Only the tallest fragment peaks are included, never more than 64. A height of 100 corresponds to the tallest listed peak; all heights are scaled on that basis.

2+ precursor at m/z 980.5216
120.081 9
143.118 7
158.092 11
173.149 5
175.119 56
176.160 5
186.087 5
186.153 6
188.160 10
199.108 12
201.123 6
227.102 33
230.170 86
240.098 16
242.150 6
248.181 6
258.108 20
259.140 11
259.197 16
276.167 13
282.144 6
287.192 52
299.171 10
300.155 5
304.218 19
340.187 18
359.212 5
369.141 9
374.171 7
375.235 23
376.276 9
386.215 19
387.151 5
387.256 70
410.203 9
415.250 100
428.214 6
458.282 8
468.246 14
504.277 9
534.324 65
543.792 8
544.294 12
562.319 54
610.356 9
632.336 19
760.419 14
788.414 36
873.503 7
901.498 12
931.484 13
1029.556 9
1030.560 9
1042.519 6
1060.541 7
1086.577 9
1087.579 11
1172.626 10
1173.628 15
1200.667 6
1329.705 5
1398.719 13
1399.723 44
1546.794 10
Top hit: (tmt)-GQFPELQGLEQEVTR 0.99
Elemental formula: C83[13C]4H139N22[15N]O28; Error: +1.1 ppm; Backbone bonds with an ion: 12 of 14; Source protein: Rho family-interacting cell polarization regulator 1 (Ripor1, Q4FZU8); Species: Rattus norvegicus; Precursor neutral mass: 1959.029 Da; Residues whose order the peaks leave open: P4-E5, L9-E10
Annotated peaks:
120.081 9 immonium F
143.118 7 ?
158.092 11 y1-17
173.149 5 ?
175.119 56 y1
176.160 5 ?
186.087 5 internal QG
186.153 6 ?
188.160 10 ?
199.108 12 internal PE-28
201.123 6 internal VT
227.102 33 internal PE
230.170 86 tag ion
240.098 16 internal EQ-18
242.150 6 internal LQ
248.181 6 ?
258.108 20 internal EQ
259.140 11 y2-17
259.197 16 a1
276.167 13 y2
282.144 6 internal GLE-18
287.192 52 b1
299.171 10 internal LQG
300.155 5 internal GLE
304.218 19 ?
340.187 18 internal PEL
359.212 5 ?
369.141 9 internal EQE-18
374.171 7 internal FPE
375.235 23 y3
376.276 9 ?
386.215 19 ?
387.151 5 internal EQE
387.256 70 a2
410.203 9 ?
415.250 100 b2
428.214 6 internal ELQG
458.282 8 ?
468.246 14 internal PELQ
504.277 9 y4
534.324 65 a3
543.792 8 ?
544.294 12 ?
562.319 54 b3
610.356 9 ?
632.336 19 y5
760.419 14 a5
788.414 36 b5
873.503 7 a6
901.498 12 b6
931.484 13 y8
1029.556 9 b7
1030.560 9 b7 M+1
1042.519 6 y9-17
1060.541 7 ?
1086.577 9 b8
1087.579 11 b8 M+1
1172.626 10 y10
1173.628 15 y10 M+1
1200.667 6 ?
1329.705 5 ?
1398.719 13 y12
1399.723 44 ?
1546.794 10 ?

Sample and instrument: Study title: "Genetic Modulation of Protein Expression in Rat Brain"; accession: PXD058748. Sample species: Rattus norvegicus. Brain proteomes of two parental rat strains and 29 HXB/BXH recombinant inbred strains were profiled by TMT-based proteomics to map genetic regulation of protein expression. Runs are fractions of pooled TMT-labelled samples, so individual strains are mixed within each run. Recorded for this sample: material: whole brain. enzyme=trypsin. The fragmentation method was HCD, and the measurements were made on Orbitrap Fusion.